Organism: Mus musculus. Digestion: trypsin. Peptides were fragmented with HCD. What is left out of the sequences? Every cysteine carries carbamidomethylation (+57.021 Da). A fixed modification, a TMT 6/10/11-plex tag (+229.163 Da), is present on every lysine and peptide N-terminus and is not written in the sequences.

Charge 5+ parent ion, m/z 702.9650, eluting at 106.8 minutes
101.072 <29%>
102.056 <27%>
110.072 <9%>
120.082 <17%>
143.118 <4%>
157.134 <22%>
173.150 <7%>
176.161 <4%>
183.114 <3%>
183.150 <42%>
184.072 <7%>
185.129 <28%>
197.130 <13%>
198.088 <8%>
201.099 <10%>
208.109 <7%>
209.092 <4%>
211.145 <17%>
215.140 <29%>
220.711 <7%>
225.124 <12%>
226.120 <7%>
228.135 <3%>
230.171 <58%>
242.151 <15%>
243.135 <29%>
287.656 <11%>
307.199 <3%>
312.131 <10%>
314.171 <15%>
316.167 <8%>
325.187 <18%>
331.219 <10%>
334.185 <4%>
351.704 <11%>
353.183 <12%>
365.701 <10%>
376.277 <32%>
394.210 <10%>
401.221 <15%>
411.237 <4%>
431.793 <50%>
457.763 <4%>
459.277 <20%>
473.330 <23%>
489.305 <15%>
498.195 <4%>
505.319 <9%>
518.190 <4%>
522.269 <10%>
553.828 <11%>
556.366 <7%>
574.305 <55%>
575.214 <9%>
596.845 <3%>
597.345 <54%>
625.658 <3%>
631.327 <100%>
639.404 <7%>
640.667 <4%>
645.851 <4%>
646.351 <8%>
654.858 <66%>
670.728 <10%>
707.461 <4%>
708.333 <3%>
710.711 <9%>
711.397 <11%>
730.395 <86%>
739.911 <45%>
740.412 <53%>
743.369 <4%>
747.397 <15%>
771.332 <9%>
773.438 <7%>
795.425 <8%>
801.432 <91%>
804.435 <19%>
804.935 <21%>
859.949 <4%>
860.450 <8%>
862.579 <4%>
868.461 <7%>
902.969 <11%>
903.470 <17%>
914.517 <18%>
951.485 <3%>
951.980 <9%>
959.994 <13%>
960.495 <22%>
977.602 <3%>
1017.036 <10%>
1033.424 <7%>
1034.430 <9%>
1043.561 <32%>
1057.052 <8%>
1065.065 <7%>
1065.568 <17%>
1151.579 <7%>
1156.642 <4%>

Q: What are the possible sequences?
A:
  TQDGVALEIQPLNS(ph)QEGLDSEDKEK: near certain, 99%

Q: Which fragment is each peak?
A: Imm-Q at 101.072 | Imm-E at 102.056 | AL-CO internal at 157.134 | PL-CO internal at 183.150 | AL internal at 185.129 | PL internal at 211.145 | LE-CO internal at 215.140 | LE-H2O internal at 225.124 | QP internal at 226.120 | LN internal at 228.135 | tag ion at 230.171 | IQ internal at 242.151 | LE internal at 243.135 | ALE internal at 314.171 | PLN internal at 325.187 | b1+ at 331.219 | y1+ at 376.277 | y3++ at 431.793 | b2+ at 459.277 | y4++ at 489.305 | y2+ at 505.319 | y5++ at 553.828 | b3+ at 574.305 | y6++ at 597.345 | b4+ at 631.327 | y7-H2O++ at 645.851 | y7-NH3++ at 646.351 | y7++ at 654.858 | y8++ at 711.397 | b5+ at 730.395 | y9++ at 739.911 | y9++ isotope at 740.412 | a6+ at 773.438 | y10-H2O++ at 795.425 | b6+ at 801.432 | y10++ at 804.435 | y10++ isotope at 804.935 | y11-NH3++ at 859.949 | y3+ at 862.579 | y11++ at 868.461 | y12-H3PO4++ at 902.969 | y12-H3PO4++ isotope at 903.470 | b7+ at 914.517 | y13-H3PO4++ at 959.994 | y13-H3PO4++ isotope at 960.495 | y4+ at 977.602 | b8+ at 1043.561 | y15-H3PO4++ at 1065.065 | y15-H3PO4++ isotope at 1065.568 | b9+ at 1156.642

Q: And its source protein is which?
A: Plasma membrane calcium-transporting ATPase 4 (Atp2b4, Q6Q477), residues 316 to 340.

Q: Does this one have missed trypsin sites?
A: Count: 1. Location: after K23.

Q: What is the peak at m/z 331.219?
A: m/z 331.219 is due to b1+, that is, the first residue (T), charge 1+.

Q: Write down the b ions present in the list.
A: b1, b2, b3, b4, b5, b6, b7, b8 and b9.